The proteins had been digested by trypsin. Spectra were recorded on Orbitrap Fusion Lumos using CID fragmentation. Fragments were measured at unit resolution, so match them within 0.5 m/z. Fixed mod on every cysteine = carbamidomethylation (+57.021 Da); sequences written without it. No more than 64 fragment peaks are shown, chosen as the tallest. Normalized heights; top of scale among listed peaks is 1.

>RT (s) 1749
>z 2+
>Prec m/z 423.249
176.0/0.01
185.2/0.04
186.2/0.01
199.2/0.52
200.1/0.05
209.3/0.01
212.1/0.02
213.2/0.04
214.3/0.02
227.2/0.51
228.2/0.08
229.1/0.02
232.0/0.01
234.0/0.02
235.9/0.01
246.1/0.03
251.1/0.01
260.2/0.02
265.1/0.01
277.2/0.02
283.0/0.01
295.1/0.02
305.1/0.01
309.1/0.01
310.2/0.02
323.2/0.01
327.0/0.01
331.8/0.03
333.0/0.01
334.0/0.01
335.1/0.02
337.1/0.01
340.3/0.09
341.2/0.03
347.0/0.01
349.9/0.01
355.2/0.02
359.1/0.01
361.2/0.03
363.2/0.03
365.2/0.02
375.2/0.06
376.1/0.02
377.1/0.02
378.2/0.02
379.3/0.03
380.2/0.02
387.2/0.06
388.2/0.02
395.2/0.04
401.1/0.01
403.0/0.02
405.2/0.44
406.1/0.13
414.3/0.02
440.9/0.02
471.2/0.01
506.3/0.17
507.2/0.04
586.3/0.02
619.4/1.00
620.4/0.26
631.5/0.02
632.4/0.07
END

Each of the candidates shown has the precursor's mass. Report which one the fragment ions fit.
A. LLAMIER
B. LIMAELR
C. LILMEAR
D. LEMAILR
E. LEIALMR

Answer: C
Series b and y, matched ions: 3 for A, 3 for B, 8 for C, 1 for D and 1 for E.

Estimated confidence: 90%
Ions assigned: y2 +AR (246.1), y3 +E (375.2), y4 +M (506.3), y5 +L (619.4), b2 +LI (227.2), b3 +L (340.3), a2 (199.2), y3 M+1 (376.1), y4 M+1 (507.2), y5 M+1 (620.4)